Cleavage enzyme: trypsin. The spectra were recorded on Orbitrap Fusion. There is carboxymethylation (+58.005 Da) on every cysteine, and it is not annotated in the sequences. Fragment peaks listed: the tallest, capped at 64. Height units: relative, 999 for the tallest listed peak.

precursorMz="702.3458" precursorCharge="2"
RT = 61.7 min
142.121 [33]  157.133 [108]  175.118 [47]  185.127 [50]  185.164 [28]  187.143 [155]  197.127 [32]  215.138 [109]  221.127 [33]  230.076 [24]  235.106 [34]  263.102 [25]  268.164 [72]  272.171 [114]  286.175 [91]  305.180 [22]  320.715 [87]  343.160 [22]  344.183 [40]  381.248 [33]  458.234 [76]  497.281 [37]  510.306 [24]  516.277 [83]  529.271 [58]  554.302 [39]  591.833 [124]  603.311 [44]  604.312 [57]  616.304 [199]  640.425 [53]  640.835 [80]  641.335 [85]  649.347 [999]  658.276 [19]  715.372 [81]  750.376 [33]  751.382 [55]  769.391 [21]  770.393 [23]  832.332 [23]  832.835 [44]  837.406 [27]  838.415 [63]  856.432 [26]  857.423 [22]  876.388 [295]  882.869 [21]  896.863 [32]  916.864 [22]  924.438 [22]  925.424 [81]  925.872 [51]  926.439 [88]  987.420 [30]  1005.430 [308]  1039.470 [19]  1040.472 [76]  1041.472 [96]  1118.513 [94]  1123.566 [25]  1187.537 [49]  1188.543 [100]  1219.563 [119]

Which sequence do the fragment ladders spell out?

With m/z 702.3458 and charge 2+, the precursor has a neutral mass of 1402.677 Da.

y series, read from the C-terminus, starting from water plus a proton (19.018):
y1 175.118: +156.100 = R
y2 272.171: +97.053 = P
y? 458.234: +186.063 = a gap that could be W, or A + D, or E + G
y? 529.271: +71.037 = A
y? 616.304: +87.033 = S
y? 715.372: +99.068 = V
y? 876.388: +161.016 = C(+58.01)
y? 1005.430: +129.042 = E
y? 1118.513: +113.083 = L/I
y? 1219.563: +101.050 = T
Beyond the last y ion, up to the whole peptide (MH+): 184.12 = a gap that could be A + L/I

b-ion ladder, read starting at the N-terminus, from a single proton (1.007):
b2 185.127: +184.120 = a gap that could be A + L/I
b3 286.175: +101.048 = T

Reading, N- to C-terminus: <gap 184.120>TLECVSA<gap 186.063>PR (unresolved stretches are given as masses). L stands for leucine or isoleucine, which have the same mass.

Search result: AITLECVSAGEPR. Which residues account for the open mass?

AI weighs 184.121, for the gap of 184.120.
GE weighs 186.064, for the gap of 186.063.
Calculated mass 1402.676 Da; observed 1402.677 Da.

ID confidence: 99%
Fragment annotation: y1 (175.118), y2 (272.171), y4 (458.234), y5 (529.271), y6 (616.304), y7 (715.372), y8 (876.388), y9 (1005.430), y10 (1118.513), y11 (1219.563), b2 (185.127), b3 (286.175), y9-H2O (987.420), b3-H2O (268.164), b4-H2O (381.248), a2 (157.133), int. TLE (344.183)
Another precursor seems to contribute: LTFDSSFSPNTGK (2+, m/z 700.84): b2 (215.138), y3 (305.180), y5 (516.277), y6 (603.311), y7 (750.376), y8 (837.406), y9 (924.438), y10 (1039.470)